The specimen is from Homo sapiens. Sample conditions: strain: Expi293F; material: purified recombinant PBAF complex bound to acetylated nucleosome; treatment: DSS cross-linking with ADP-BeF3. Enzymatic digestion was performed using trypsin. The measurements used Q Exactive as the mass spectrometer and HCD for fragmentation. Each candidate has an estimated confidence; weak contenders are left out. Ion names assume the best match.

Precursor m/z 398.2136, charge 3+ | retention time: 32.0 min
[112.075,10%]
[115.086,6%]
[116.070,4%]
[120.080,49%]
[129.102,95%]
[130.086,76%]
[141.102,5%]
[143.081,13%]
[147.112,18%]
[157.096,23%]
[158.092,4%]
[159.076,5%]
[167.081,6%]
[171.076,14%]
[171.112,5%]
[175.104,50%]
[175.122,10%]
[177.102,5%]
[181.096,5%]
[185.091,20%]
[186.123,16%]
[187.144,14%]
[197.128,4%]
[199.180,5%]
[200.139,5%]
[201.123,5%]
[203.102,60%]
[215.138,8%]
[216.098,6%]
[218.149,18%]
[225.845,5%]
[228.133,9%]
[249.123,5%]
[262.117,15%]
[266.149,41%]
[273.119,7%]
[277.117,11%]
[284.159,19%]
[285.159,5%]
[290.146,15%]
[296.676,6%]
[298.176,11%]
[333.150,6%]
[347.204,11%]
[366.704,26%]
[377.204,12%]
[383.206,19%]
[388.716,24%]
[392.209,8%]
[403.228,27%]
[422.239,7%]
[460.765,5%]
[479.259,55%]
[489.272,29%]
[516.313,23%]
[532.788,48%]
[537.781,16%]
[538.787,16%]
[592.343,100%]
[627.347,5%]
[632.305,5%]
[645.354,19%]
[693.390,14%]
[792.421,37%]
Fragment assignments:
* 290.146 = y2 +DR
* 403.228 = y3 +L
* 516.313 = y4 +L
* 645.354 = y5 +E
* 792.421 = y6 +F
* 460.765 = y7(2+) +K
* 489.272 = y8(2+) +G
* 532.788 = y9(2+) +S
* 216.098 = b2 +(cam)-AS
* 273.119 = b3 +G
* 158.092 = y1-NH3
* 627.347 = y5-H2O
* 383.206 = b4-H2O
* 392.209 = p-H2O(3+)
* 120.080 = imm. F
Putative IDs:
1. (cam)-ASGKFELLDR - 0.85
2. anything else - 0.15
Mods: carbamidomethylation on the N-terminus
Molecular formula: C52H85N15O17
Calculated monoisotopic mass: 1191.6248 Da
Backbone bonds with an ion: 8 of 9
Order taken from the database: D9-R10